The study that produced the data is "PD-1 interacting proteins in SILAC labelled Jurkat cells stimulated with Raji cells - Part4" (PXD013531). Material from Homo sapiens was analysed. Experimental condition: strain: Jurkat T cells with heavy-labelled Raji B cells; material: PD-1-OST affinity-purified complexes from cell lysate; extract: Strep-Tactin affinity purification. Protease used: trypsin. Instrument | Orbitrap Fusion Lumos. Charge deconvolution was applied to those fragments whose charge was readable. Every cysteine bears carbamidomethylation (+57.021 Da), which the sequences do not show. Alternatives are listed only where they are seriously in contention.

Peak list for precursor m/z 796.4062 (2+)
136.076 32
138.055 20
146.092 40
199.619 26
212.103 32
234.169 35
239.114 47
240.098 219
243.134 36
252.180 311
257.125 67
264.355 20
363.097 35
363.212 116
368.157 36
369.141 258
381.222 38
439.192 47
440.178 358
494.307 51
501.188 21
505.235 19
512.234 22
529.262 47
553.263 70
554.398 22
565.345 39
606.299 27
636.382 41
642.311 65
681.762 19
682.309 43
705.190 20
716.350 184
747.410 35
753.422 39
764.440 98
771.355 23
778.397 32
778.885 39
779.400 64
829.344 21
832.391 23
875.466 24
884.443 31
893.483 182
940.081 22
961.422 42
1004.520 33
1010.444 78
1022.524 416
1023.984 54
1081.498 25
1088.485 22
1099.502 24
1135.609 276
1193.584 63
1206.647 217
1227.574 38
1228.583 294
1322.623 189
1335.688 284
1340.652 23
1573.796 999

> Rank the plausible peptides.
QQEALEEQAALEPK[Label:13C(6)15N(2)] [very high, 99%]

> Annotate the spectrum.
252.180 -> y2; 381.222 -> y3; 494.307 -> y4; 565.345 -> y5; 636.382 -> y6; 764.440 -> y7; 893.483 -> y8; 1022.524 -> y9; 1135.609 -> y10; 1206.647 -> y11; 1335.688 -> y12; 257.125 -> b2; 234.169 -> y2-H2O; 363.212 -> y3-H2O; 747.410 -> y7-NH3; 875.466 -> y8-H2O; 1004.520 -> y9-H2O; 239.114 -> b2-H2O; 240.098 -> b2-NH3; 368.157 -> b3-H2O; 369.141 -> b3-NH3; 439.192 -> b4-H2O; 440.178 -> b4-NH3; 553.263 -> b5-NH3; 682.309 -> b6-NH3; 1010.444 -> b9-NH3; 1193.584 -> b11-H2O; 1322.623 -> b12-H2O; 243.134 -> internal LE

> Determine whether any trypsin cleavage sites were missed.
There are none.

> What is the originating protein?
CDK5 regulatory subunit-associated protein 3 (CDK5RAP3, Q96JB5), residues 458 to 471.

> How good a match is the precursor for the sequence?
The theoretical m/z is 796.4063, which gives an error of -0.1 ppm.